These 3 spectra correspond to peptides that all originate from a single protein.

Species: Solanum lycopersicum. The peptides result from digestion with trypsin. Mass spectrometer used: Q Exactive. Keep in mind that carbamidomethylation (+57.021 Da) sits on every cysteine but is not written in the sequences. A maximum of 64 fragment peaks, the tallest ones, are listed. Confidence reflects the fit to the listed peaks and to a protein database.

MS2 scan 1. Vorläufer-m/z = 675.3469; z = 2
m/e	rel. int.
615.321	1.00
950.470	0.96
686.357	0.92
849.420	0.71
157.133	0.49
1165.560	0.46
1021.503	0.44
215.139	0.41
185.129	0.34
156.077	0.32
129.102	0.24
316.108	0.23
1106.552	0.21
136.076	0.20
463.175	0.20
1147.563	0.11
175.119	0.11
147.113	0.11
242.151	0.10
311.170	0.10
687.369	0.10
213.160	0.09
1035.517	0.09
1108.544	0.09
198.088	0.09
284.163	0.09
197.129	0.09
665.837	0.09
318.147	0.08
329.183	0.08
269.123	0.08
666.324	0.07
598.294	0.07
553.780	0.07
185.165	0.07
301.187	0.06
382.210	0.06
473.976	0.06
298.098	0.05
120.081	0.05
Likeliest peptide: ALGSATYAPANSAR, probability 99%
Ion assignments: 175.119 (y1), 615.321 (y6), 686.357 (y7), 849.420 (y8), 950.470 (y9), 1021.503 (y10), 1108.544 (y11), 1165.560 (y12), 185.129 (b2), 242.151 (b3), 329.183 (b4), 598.294 (y6-NH3), 1147.563 (y12-H2O), 311.170 (b4-H2O), 382.210 (b5-H2O), 157.133 (a2), 301.187 (a4), 136.076 (imm(Y))

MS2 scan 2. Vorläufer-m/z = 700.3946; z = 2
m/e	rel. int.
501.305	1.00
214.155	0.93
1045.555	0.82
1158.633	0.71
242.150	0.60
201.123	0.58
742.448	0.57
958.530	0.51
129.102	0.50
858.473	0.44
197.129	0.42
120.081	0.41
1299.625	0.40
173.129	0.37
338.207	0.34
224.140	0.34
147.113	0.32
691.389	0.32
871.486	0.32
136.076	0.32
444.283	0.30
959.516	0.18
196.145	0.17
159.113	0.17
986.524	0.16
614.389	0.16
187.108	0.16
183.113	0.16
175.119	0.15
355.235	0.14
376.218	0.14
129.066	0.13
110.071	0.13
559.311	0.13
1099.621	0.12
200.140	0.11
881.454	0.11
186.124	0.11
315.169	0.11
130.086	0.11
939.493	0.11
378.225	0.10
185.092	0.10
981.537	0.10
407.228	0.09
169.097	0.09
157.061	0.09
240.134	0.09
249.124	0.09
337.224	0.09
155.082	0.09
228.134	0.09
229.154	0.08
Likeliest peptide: QLLSSEGAIGPSIK, probability 99%
Ion assignments: 147.113 (y1), 444.283 (y4), 501.305 (y5), 614.389 (y6), 742.448 (y8), 871.486 (y9), 958.530 (y10), 1045.555 (y11), 1158.633 (y12), 242.150 (b2), 355.235 (b3), 129.102 (y1-H2O), 130.086 (y1-NH3), 224.140 (b2-H2O), 337.224 (b3-H2O), 338.207 (b3-NH3), 214.155 (a2), 691.389 (prec-H2O 2+), 129.066 (internal-GA), 155.082 (internal-GP), 173.129 (internal-LS-CO), 183.113 (internal-LS-H2O), 185.092 (internal-PS), 201.123 (internal-LS)

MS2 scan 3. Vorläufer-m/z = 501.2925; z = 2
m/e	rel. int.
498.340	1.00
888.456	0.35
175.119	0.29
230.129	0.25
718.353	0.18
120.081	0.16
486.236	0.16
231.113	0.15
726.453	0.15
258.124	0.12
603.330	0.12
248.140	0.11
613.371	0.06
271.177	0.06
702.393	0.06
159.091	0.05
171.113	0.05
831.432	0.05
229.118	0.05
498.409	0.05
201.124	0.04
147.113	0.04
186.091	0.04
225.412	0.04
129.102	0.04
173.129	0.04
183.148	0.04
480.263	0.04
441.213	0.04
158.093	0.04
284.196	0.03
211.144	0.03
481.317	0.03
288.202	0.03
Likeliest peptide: QFLDPLLR, probability 99%
Ion assignments: 175.119 (y1), 288.202 (y2), 498.340 (y4), 613.371 (y5), 726.453 (y6), 158.093 (y1-NH3), 271.177 (y2-NH3), 481.317 (y4-NH3), 258.124 (b2-H2O), 486.236 (b4-H2O), 248.140 (a2), 183.148 (internal-PL-CO), 201.124 (internal-LD-CO), 211.144 (internal-PL), 229.118 (internal-LD), 120.081 (imm(F))
Probably co-isolated: IGIDEWLR, charge 2, m/z 501.27; its peaks: 171.113 (b2), 284.196 (b3), 603.330 (y4), 718.353 (y5), 831.432 (y6), 888.456 (y7)

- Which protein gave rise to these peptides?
  HECT-type E3 ubiquitin transferase (A0A3Q7G962).